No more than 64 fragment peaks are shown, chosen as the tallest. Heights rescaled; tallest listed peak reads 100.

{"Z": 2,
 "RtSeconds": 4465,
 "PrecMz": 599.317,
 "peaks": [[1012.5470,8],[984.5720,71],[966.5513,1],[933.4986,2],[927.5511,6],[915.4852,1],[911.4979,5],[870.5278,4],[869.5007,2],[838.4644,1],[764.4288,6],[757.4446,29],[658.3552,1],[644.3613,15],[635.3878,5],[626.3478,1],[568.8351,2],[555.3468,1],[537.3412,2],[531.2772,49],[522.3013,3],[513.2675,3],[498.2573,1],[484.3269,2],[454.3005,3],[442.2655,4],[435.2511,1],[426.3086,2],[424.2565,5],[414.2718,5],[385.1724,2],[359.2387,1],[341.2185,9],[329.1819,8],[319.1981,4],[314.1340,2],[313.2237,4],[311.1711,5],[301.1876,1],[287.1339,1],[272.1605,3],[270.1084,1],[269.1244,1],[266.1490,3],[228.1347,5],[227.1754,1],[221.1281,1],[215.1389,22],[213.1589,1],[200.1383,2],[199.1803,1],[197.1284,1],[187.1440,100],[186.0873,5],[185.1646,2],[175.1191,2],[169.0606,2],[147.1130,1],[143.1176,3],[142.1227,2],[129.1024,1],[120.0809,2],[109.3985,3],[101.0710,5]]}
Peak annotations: 175.12 is y1+; 359.24 is y3+; 522.30 is y4+; 635.39 is y5+; 764.43 is y6+; 911.50 is y7+; 1012.55 is y8+; 186.09 is b2+; 287.13 is b3+; 169.06 is b2-NH3+; 269.12 is b3-H2O+; 270.11 is b3-NH3+; 101.07 is imm Q; 120.08 is imm F
Ranked matches:
1) GQTFELYAIR (confidence 90%)
PTMs: none; Molecular formula: C55H84N14O16; Calculated mass: 1196.6190 Da; Intensity explained: 11%; Cleavages seen: 7 of 9; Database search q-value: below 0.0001; Residues the ladder does not order: G1-Q2, A8-I9
Probable co-eluting peptide: TIGGIIIPDTAK (2+, m/z 599.86): 147.11 is y1+; 215.14 is b2+; 272.16 is b3+; 319.20 is y3+; 329.18 is b4+; 442.27 is b5+; 531.28 is y5+; 555.35 is b6+; 644.36 is y6+; 757.44 is y7+; 870.53 is y8+; 927.55 is y9+; 984.57 is y10+

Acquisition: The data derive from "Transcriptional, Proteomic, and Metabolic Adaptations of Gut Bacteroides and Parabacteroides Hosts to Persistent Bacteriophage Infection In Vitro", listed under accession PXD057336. Protease: trypsin. How were the spectra acquired? On Orbitrap Exploris 480, using HCD.